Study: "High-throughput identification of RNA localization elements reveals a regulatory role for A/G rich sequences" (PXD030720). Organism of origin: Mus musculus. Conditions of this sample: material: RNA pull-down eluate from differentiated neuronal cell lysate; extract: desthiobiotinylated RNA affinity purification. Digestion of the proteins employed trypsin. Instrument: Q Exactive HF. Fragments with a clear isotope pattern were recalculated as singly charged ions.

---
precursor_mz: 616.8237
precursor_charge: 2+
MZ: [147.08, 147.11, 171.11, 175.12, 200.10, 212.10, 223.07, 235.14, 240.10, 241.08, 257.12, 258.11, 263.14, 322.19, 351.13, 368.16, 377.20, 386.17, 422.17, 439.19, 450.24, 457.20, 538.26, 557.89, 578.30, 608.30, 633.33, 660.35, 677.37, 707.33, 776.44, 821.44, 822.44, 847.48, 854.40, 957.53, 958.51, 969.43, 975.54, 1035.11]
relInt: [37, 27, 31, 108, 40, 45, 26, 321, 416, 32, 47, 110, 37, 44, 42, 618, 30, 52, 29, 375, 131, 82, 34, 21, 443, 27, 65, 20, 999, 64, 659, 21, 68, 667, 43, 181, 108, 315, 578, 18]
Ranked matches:
1. EQQAVVQQFR (0.99)
Error: +1.6 ppm; Matched intensity: 80%; Bonds covered: 8 of 9; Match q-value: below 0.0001; Protein: tRNA-splicing endonuclease subunit Sen54 (Tsen54, Q8C2A2); Taxon: Mus musculus
Matched peaks:
* 171.11 = int(AV)
* 175.12 = y1
* 200.10 = int(QA)
* 240.10 = b2-H2O
* 241.08 = b2-NH3
* 257.12 = int(QQ)
* 258.11 = b2
* 322.19 = y2
* 368.16 = b3-H2O
* 386.17 = b3
* 439.19 = b4-H2O
* 450.24 = y3
* 457.20 = b4
* 538.26 = b5-H2O
* 578.30 = y4
* 660.35 = y5-NH3
* 677.37 = y5
* 776.44 = y6
* 847.48 = y7
* 958.51 = y8-NH3
* 975.54 = y8